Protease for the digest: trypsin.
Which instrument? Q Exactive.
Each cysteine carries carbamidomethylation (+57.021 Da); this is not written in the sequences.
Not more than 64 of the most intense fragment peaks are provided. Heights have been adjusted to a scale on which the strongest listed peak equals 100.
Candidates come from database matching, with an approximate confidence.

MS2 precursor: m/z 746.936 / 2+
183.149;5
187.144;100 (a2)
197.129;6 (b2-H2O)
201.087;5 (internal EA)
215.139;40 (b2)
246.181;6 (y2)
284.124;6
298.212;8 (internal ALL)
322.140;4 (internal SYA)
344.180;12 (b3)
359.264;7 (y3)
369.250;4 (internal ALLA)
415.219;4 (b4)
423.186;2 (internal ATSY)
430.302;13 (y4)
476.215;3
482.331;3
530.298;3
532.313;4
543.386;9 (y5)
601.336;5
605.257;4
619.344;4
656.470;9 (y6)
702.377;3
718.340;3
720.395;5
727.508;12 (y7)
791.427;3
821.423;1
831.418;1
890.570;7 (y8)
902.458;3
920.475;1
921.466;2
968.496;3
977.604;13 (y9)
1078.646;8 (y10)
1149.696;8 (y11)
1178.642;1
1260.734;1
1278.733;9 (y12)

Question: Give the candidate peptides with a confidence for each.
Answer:
1) TLEATSYALLALVK, very strong

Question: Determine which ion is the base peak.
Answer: Peak m/z 187.144 -> a2: the first 2 residues (TL), charge 1+, minus CO.

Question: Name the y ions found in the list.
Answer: y2, y3, y4, y5, y6, y7, y8, y9, y10, y11 and y12.

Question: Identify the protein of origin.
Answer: Complement C3 (LOC106595495, A0A1S3QRL5), residues 1228 to 1241 (not unique: other genes encoding it, 3).

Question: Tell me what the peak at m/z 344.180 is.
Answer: Ion b3 is the peak at m/z 344.180: the first 3 residues (TLE), charge 1+.